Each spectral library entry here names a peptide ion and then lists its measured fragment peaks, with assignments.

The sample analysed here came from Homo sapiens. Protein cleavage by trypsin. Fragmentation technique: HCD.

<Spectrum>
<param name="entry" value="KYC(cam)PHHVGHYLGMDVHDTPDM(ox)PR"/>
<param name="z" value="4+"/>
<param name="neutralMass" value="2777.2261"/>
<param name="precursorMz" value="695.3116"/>
<mzs>110.0716 129.1024 136.0757 166.0612 175.1191 183.1241 199.1805 222.0040 227.1755 235.1191 237.1348 253.0932 272.1712 292.1659 299.1716 355.2094 358.1515 412.1872 419.2072 428.2136 452.1960 453.2057 460.7137 492.7134 510.2492 542.2477 544.7637 558.7617 567.2892 626.2935 631.2870 638.3136 640.2917 668.3365 673.3456 675.3090 679.3110 679.5646 682.9719 683.3009 685.8347 686.3121 691.3100 691.5579 732.3342 750.3333 776.3516 783.3627 823.3629 831.8644 839.8716 847.3607 848.3751 864.3965 883.9166 884.0492 884.3890 897.9103 922.4337 928.9027 979.4537 984.4193 1000.3644 1163.4255</mzs>
<intensities>100 68 25 10 9 13 14 13 14 11 24 11 10 10 14 14 11 15 20 10 13 9 11 39 11 40 13 16 22 12 40 12 14 25 15 9 13 12 11 16 18 17 14 12 40 15 13 30 15 14 12 49 73 22 9 10 19 29 10 13 11 13 12 13</intensities>
<assignment>"immonium H" "" "immonium Y" "" "y_1" "" "" "" "" "internal PH" "internal HV" "internal HD" "y_2" "b_2" "" "y_3-CH4SO" "internal GHY" "b_6 2+" "y_3" "" "b_3" "b_7-NH3 2+" "y_8-CH4SO 2+" "y_8 2+" "y_9-CH4SO 2+" "y_9 2+" "" "b_9 2+" "y_5-CH4SO" "" "y_5" "" "b_10 2+" "y_6-CH4SO" "" "" "p-CH4SO 4+" "p-CH4SO 4+ isotope" "b_17 3+" "b_17 3+ isotope" "" "b_5" "" "" "y_6" "y_13 2+" "y_20 3+" "y_7-CH4SO" "b_6" "y_14 2+" "b_14-NH3 2+" "y_7" "b_14 2+" "" "" "y_22 3+" "y_22 3+ isotope" "b_15 2+" "b_7" "y_16 2+" "b_8" "y_8" "" ""</assignment>
</Spectrum>
Confidence: 99%

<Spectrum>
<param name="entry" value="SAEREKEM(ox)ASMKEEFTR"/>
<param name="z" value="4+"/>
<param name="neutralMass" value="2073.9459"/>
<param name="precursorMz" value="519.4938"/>
<mzs>120.0803 129.1019 131.0811 159.0761 171.0761 175.1186 195.0758 195.1123 241.0815 259.1394 276.1659 385.2129 401.7050 405.2087 406.6971 415.7023 423.2337 433.7386 444.2186 457.2206 492.7390 498.9899 499.2360 502.5602 503.4925 503.7429 508.5642 509.2322 510.7449 510.7775 511.2741 514.2455 514.9891 515.2407 524.7374 527.2496 534.2660 536.2546 543.2865 549.7643 552.2763 559.2487 563.7769 568.2542 573.2617 590.2882 591.2843 595.7755 601.7748 612.2942 618.2988 633.7750 639.6310 641.9764 646.9001 663.3079 681.3183 691.3002 697.8239 701.3555 769.4185 809.4130 830.3984 940.4537</mzs>
<intensities>14 100 50 27 10 35 7 12 8 12 33 9 10 11 12 18 82 55 7 19 9 7 8 9 16 18 10 7 8 8 12 13 9 9 9 10 15 18 15 16 94 8 8 14 12 12 13 22 9 8 11 13 11 10 8 25 96 8 7 23 27 27 9 9</intensities>
<assignment>"immonium F" "" "a_2" "b_2" "" "y_1" "" "" "" "y_2-NH3" "y_2" "" "" "y_6 2+" "b_7-H2O 2+" "b_7 2+" "y_3" "" "b_4" "" "" "" "" "" "p-CH4SO 4+" "p-CH4SO 4+ isotope" "b_13 3+" "" "" "" "" "y_8 2+" "p-H2O 4+" "p-NH3 4+" "b_9 2+" "" "y_4-H2O" "" "internal EREK" "y_9 2+" "y_4" "b_10-H2O 2+" "" "b_10 2+" "b_5" "" "" "" "" "" "" "b_11 2+" "y_15 3+" "" "" "y_16 3+" "y_5" "" "b_12 2+" "b_6" "" "y_6" "b_7" "y_7"</assignment>
</Spectrum>
Confidence: 99%

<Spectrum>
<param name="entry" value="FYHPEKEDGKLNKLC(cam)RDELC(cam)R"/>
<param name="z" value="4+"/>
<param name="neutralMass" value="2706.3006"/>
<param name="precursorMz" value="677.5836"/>
<mzs>120.0802 129.1017 136.0753 143.0812 155.0809 175.1182 186.1233 199.1068 226.1176 227.1017 235.1177 254.1489 273.1337 277.1180 283.1428 301.1283 329.1240 355.1966 404.2050 430.1858 435.2218 448.1956 479.2595 496.2867 504.7215 554.6222 561.2626 577.2730 595.5444 595.7960 596.0435 599.2692 600.0467 600.2984 625.3099 648.2994 660.2971 670.3244 673.3300 682.3285 692.3047 721.6901 738.8708 742.3676 748.3719 754.0411 784.3815 793.7265 799.7278 831.4299 888.9418 928.4104 944.9640 953.4635 995.4495 999.4472 1009.0141 1017.5110 1046.4600 1073.5345 1082.0249 1127.5168 1131.0537 1295.5907</mzs>
<intensities>23 30 18 6 6 15 6 10 7 12 9 22 6 6 21 13 6 6 7 11 100 49 7 10 6 21 11 7 6 13 7 9 19 23 9 8 7 6 10 26 5 7 37 7 15 81 8 11 18 30 23 8 6 20 8 11 5 17 6 5 6 6 8 8</intensities>
<assignment>"immonium F" "" "immonium Y" "" "" "y_1" "internal GK" "internal PE-CO" "" "internal PE" "internal HP" "" "internal YH-CO" "" "a_2" "internal YH" "" "internal PEK" "" "b_3-H2O" "" "b_3" "" "" "y_7 2+" "y_13 3+" "y_8 2+" "y_4" "" "" "" "internal PEKED" "y_19 4+" "y_19 4+ isotope" "y_9 2+" "" "" "" "p-NH3 4+" "y_10 2+" "y_5" "y_17 3+" "y_11 2+" "" "" "" "b_6-H2O" "" "y_19 3+" "y_13 2+" "y_14 2+" "" "" "y_15 2+" "" "" "" "y_16 2+" "b_8" "" "y_17 2+" "" "" ""</assignment>
</Spectrum>
Confidence: 99%

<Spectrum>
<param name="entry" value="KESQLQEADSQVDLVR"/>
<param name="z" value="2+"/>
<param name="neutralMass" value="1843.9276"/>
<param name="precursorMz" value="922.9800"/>
<mzs>120.1406 127.7800 128.8522 129.1031 160.9363 164.1019 175.1203 212.3681 216.0994 240.1353 242.1241 294.9518 387.2737 438.2019 502.2994 714.3834 786.4127 816.4616 844.4189 905.9706 913.9788 914.4733 994.1781 1002.5219 1029.5022 1131.5691 1242.5972 1259.6270 1260.6477 1372.7196 1468.9479 1587.7975</mzs>
<intensities>6 7 9 23 7 8 20 9 12 12 9 12 55 10 16 13 14 84 15 16 14 100 13 89 51 93 20 63 21 56 12 43</intensities>
<assignment>"" "" "" "" "" "" "y_1" "" "internal SQ" "b_2-H2O" "" "" "y_3" "" "y_4" "b_6" "" "y_7" "" "" "p-H2O 2+" "b_8" "" "y_9" "b_9" "y_10" "y_11-NH3" "y_11" "" "y_12" "" "y_14"</assignment>
</Spectrum>
Confidence: 99%